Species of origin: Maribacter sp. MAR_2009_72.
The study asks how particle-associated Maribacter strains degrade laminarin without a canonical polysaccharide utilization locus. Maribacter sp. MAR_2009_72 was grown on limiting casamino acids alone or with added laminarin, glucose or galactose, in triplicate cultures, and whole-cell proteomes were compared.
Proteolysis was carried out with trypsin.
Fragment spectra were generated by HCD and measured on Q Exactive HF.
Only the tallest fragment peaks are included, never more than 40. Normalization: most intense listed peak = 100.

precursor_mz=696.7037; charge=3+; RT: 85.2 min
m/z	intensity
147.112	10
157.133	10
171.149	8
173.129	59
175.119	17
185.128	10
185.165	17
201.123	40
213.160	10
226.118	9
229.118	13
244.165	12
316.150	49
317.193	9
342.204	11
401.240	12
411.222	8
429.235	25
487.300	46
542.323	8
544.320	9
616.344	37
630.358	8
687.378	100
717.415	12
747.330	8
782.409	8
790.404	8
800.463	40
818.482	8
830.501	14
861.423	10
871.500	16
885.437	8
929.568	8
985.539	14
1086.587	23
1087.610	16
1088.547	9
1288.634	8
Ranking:
1) SIDIIMTEVTNAIAEGLAAR [0.99]
Modified residues: none
Molecular formula: C89H154N24O31S
Monoisotopic mass: 2087.0933 Da
Precursor error: -1.9 ppm
Assigned peaks:
y7 687.378
a2 173.129
b3 316.150
y5 487.300
b2 201.123
y8 800.463
y6 616.344
b4 429.235
y11 1086.587
y1 175.119
y9 871.500
y10 985.539
internal ID 229.118
a4 401.240
internal IDI 342.204
internal AI 185.128
internal AI-CO 157.133
y3 317.193
b5 542.323
b4-H2O 411.222
b8-H2O 885.437